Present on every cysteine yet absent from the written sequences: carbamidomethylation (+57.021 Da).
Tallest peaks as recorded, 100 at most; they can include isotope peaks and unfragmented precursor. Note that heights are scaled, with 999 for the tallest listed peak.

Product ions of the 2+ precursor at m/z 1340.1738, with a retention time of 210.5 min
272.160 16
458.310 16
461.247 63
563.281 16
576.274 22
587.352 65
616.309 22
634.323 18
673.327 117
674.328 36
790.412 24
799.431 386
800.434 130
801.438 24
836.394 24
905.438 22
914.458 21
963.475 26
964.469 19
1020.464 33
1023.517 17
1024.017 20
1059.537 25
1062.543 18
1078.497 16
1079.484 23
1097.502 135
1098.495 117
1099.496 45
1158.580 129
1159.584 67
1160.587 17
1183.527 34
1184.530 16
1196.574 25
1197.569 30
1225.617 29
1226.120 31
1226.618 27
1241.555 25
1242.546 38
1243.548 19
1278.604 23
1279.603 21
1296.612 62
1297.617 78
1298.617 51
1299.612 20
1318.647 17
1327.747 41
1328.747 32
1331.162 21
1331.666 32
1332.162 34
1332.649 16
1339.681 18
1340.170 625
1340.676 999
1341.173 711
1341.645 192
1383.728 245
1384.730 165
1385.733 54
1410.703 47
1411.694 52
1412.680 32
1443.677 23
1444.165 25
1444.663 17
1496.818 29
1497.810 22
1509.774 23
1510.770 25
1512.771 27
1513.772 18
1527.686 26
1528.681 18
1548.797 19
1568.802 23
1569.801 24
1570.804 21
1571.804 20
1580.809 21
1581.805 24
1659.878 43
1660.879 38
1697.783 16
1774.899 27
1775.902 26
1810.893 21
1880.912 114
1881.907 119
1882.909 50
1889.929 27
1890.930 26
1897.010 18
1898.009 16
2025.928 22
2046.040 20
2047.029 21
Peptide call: TQGYLAGVDDYIPKPFDPDELVAR
Est. probability: 0.99
Molecular formula: C122H183N29O39
Calculated monoisotopic mass: 2678.3228 Da
Mass error: +3.8 ppm
Backbone bonds with an ion: 13 of 23
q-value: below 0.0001
Order taken from the database: T1-Q2, G3-L5, G7-V8, P13-K14, P15-F16, P18-D19, L21-R24
Peaks accounted for: prec++ isotope 1340.676 | prec++ 2nd isotope 1341.173 | prec++ 1340.170 | y7 799.431 | y12 1383.728 | y12 isotope 1384.730 | y7 isotope 800.434 | y10 1158.580 | b17 isotope 1881.907 | b7-H2O 673.327 | b17 1880.912 | b12 isotope 1297.617 | y10 isotope 1159.584 | y5 587.352 | b12 1296.612 | y12 2nd isotope 1385.733 | b12 2nd isotope 1298.617 | b17 2nd isotope 1882.909 | y14 1659.878 | y14 isotope 1660.879 | b7-H2O isotope 674.328 | b11 1183.527 | prec-H2O++ 2nd isotope 1332.162 | b10 1020.464 | prec-H2O++ isotope 1331.666 | y22++ isotope 1226.120 | y13 1496.818 | y22++ 1225.617 | y15 1774.899 | y16 1889.929 | y22++ 2nd isotope 1226.618 | y16 isotope 1890.930 | y15 isotope 1775.902 | y7 2nd isotope 801.438 | b8 790.412 | b12-H2O 1278.604 | y13 isotope 1497.810 | b9 905.438 | b6-H2O 616.309 | b12-H2O isotope 1279.603 | y18 isotope 2047.029 | prec-H2O++ 1331.162 | y8 914.458 | y18++ isotope 1024.017 | b12 3rd isotope 1299.612 | y18 2046.040 | b6 634.323 | y18++ 1023.517 | y10 2nd isotope 1160.587 | b11 isotope 1184.530 | b5 563.281 | y4 458.310

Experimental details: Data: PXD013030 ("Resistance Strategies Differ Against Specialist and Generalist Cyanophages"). Experimental condition: organism: Synechococcus; treatment: cyanophage infection. The sample was digested using trypsin. Run on Q Exactive, fragmented with HCD.